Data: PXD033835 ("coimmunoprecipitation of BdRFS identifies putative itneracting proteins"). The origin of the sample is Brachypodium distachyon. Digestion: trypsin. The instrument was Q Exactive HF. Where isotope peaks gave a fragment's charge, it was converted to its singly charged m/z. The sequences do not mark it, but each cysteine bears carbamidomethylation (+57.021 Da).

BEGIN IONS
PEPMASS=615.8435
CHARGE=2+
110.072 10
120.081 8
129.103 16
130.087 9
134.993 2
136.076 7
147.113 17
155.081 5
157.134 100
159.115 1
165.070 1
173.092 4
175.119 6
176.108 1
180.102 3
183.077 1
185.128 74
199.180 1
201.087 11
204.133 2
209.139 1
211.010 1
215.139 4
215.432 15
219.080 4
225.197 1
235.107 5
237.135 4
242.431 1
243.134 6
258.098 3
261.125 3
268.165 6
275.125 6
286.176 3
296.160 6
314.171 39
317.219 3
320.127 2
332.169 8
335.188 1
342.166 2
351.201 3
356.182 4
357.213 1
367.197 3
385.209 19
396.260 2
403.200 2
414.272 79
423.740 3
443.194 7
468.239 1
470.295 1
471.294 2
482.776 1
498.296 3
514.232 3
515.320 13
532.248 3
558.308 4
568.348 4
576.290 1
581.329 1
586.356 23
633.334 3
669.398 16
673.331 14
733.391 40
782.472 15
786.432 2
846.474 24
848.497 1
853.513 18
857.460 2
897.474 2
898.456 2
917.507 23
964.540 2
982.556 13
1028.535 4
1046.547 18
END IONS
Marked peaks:
  129.103 y1-H2O
  130.087 y1-NH3
  147.113 y1
  155.081 internal PG
  157.134 a2
  173.092 internal AT
  183.077 internal EA-H2O
  185.128 b2
  201.087 internal EA
  215.139 internal LE-CO
  219.080 internal M[Oxidation]A
  243.134 internal LE
  261.125 internal LM[Oxidation]
  268.165 internal PGI
  286.176 a3
  296.160 b3-H2O
  314.171 b3
  317.219 y3
  320.127 internal M[Oxidation]AT
  357.213 a4
  367.197 y7^2+
  385.209 b4
  396.260 y4-H2O
  403.200 internal ALM[Oxidation]A
  414.272 y4
  423.740 y8^2+
  470.295 a5
  498.296 b5
  515.320 y5
  568.348 y6-H2O
  581.329 b6-CH4SO
  586.356 y6
  669.398 y7-CH4SO
  733.391 y7
  782.472 y8-CH4SO
  846.474 y8
  853.513 y9-CH4SO
  917.507 y9
  982.556 y10-CH4SO
  1028.535 y10-H2O
  1046.547 y10
Candidate sequences:
* ALEALM[Oxidation]ATPGIK | 0.99
Modified residues: oxidation on M6 | Chemical formula: C54H95N13O17S | Error: +2.8 ppm | Matched intensity: 81% | Source protein: Elongation factor Tu (LOC100830133, I1IB68) | Residues: 240-251 | Species: Brachypodium distachyon | Precursor neutral mass: 1229.672 Da